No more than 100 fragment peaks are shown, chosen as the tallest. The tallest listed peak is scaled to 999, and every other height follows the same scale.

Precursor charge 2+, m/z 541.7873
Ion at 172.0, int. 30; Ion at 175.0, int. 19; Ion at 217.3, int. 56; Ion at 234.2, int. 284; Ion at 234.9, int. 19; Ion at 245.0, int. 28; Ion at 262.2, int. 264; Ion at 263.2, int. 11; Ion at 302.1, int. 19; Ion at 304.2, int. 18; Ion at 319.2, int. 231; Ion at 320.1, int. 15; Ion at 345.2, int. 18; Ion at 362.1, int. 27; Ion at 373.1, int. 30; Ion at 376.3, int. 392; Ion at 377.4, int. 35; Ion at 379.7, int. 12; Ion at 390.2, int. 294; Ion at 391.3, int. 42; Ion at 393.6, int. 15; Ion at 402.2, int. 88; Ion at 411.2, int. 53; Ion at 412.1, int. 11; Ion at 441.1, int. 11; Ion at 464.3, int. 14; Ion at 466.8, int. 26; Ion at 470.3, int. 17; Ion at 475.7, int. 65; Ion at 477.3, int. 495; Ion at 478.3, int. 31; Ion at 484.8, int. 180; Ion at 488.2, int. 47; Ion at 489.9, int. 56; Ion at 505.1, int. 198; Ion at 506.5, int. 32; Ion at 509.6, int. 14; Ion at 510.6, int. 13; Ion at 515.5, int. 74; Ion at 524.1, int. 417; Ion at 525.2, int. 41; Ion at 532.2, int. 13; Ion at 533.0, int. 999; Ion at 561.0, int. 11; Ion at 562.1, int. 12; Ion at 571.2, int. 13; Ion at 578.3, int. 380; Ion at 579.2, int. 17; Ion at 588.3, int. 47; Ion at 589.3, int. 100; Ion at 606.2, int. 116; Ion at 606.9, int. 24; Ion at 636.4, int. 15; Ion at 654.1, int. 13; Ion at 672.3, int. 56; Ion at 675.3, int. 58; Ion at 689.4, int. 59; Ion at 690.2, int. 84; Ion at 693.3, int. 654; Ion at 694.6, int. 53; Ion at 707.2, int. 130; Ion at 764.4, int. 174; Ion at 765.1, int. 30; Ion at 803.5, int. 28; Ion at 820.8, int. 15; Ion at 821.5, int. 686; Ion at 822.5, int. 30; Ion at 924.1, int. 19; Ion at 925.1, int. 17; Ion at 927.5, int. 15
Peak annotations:
* 376.3 = y_1 +K(tmt)
* 477.3 = y_2 +T
* 578.3 = y_3 +T
* 693.3 = y_4 +D
* 764.4 = y_5 +A
* 821.5 = y_6 +G
* 411.2 = y_6++
* 484.8 = y_7++ +F
* 262.2 = b_2 +NF
* 319.2 = b_3 +G
* 390.2 = b_4 +A
* 505.1 = b_5 +D
* 606.2 = b_6 +T
* 707.2 = b_7 +T
* 675.3 = y_4-H2O
* 803.5 = y_6-H2O
* 402.2 = y_6-H2O++
* 245.0 = b_2-NH3
* 373.1 = b_4-NH3
* 488.2 = b_5-NH3
* 588.3 = b_6-H2O
* 589.3 = b_6-NH3
* 690.2 = b_7-NH3
* 234.2 = a_2
* 362.1 = a_4
* 533.0 = parent-H2O++
* 377.4 = y_1 M+1
* 391.3 = b_4 M+1
* 478.3 = y_2 M+1
* 579.2 = y_3 M+1
* 822.5 = y_6 M+1
Assignment: NFGADTTK(tmt), confident
Calculated mass: 1081.5607 Da; Precursor mass error: -0.6 ppm; Intensity explained: 82%; Bonds covered: 7 of 7; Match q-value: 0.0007; Measured neutral mass: 1081.560 Da; Residues the ladder does not order: none

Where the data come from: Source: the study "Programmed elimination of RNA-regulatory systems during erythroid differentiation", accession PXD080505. Organisms in this study: Homo sapiens and Mus musculus. The sample: material: sorted blood reticulocytes; method: TMT multiplexed, SPS-MS3 with FAIMS; fraction: BPRP fraction 07. Protease for the digest: trypsin. Spectra were acquired by CID fragmentation. Expect fragment mass errors of up to 0.5 m/z.